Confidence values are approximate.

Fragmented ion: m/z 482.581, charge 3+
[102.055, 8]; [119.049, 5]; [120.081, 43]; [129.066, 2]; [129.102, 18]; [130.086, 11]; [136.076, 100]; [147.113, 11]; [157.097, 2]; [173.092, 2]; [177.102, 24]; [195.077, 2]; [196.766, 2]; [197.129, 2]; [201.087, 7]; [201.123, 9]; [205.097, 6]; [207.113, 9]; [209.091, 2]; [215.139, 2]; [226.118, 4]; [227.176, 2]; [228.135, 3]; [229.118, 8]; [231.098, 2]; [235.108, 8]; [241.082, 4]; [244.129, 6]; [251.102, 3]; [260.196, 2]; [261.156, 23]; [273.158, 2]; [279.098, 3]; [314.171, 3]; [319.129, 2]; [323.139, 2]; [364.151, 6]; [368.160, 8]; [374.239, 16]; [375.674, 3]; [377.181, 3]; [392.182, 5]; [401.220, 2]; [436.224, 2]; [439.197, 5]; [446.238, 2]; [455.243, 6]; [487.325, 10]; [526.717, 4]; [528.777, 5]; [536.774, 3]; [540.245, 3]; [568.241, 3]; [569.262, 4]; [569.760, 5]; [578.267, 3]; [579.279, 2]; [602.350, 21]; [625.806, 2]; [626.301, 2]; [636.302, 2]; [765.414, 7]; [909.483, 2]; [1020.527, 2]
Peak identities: 147.113 -> y1 +K, 261.156 -> y2 +N, 374.239 -> y3 +I, 487.325 -> y4 +I, 602.350 -> y5 +D, 765.414 -> y6 +Y, 205.097 -> b2 +GF, 368.160 -> b3 +Y, 439.197 -> b4 +A, 568.241 -> b5 +E, 129.102 -> y1-H2O, 130.086 -> y1-NH3, 244.129 -> y2-NH3, 177.102 -> a2, 540.245 -> a5, 173.092 -> int AE-CO, 201.087 -> int AE, 201.123 -> int DI-CO, 207.113 -> int YA-CO, 227.176 -> int II, 228.135 -> int IN, 229.118 -> int DI, 235.108 -> int YA, 251.102 -> int YD-CO, 279.098 -> int YD, 314.171 -> int AEL, 364.151 -> int YAE, 392.182 -> int LYD, 102.055 -> immonium E, 120.081 -> immonium F, 136.076 -> immonium Y
Call: GFYAELYDIINK
Certainty: 0.99
Modified residues: none | Monoisotopic mass: 1444.7238 Da | Bond coverage: 10 of 11 | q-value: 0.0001 | Residues whose order the peaks leave open: G1-F2

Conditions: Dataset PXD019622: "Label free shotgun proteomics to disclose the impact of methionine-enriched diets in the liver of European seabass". Biological source: Dicentrarchus labrax. Experimental condition: material: liver; time: 85 days of feeding. The digestion used trypsin. MS used: Q Exactive.